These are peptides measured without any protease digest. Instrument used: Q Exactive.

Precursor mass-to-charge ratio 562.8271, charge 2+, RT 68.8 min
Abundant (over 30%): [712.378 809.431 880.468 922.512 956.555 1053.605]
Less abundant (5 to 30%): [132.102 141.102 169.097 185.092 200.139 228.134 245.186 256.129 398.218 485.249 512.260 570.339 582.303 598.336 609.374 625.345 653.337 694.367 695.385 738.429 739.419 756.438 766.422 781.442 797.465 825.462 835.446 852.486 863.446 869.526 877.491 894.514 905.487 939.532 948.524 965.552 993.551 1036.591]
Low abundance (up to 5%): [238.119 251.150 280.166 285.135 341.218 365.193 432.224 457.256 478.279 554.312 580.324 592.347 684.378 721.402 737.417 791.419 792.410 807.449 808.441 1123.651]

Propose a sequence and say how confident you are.
  APSLFHLNLL [almost certain]

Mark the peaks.
132.102	y1
141.102	a2
169.097	b2
185.092	int PS
228.134	a3
238.119	b3-18
245.186	y2
251.150	int HL
256.129	b3
285.135	int FH
341.218	y3-18
365.193	int HLN
398.218	int LFH
432.224	b8-17^2+
478.279	int HLNL
485.249	int SLFH
512.260	int FHLN
554.312	p-17^2+
582.303	int PSLFH
592.347	y5-17
609.374	y5
625.345	a6
653.337	b6
695.385	int PSLFHL
738.429	a7
739.419	y6-17
756.438	y6
766.422	b7
863.446	b8-17
869.526	y7
880.468	b8
939.532	y8-17
956.555	y8
965.552	a9
993.551	b9
1053.605	y9